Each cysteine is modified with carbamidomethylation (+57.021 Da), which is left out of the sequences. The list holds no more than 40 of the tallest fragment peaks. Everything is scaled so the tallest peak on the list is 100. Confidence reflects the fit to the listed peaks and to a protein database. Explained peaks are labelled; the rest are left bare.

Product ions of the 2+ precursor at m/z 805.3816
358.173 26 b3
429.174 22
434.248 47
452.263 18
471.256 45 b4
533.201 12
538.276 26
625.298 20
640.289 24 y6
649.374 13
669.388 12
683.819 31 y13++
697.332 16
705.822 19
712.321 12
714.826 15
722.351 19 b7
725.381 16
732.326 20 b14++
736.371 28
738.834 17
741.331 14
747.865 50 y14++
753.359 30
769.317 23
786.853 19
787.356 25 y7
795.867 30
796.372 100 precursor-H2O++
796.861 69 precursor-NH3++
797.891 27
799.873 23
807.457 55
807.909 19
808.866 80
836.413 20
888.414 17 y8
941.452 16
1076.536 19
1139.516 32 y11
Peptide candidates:
1. DKNIGGHTFGGYSEK (firm)
Elemental formula: C70H104N20O24
Theoretical neutral mass: 1608.7532 Da
Matched intensity: 41%
Order not fixed by the main ion series: G5-H7, G10-E14

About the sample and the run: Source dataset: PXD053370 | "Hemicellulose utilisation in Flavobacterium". Species of origin: Flavobacterium sp. F52. Whole-cell proteomics of Flavobacterium strains grown on xyloglucan versus glucose as sole carbon source to identify the machinery for xyloglucan utilisation. Triplicate cultures were compared by label-free quantification, revealing an induced polysaccharide utilisation locus (XyGUL). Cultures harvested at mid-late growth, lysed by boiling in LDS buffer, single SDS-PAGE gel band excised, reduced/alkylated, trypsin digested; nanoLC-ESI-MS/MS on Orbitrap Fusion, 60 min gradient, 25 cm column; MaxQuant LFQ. Sample conditions: strain: DSM2064 (UW101); material: whole cells; medium: minimal A medium with xyloglucan. Cleaved with trypsin. The peptides were measured on Orbitrap Fusion.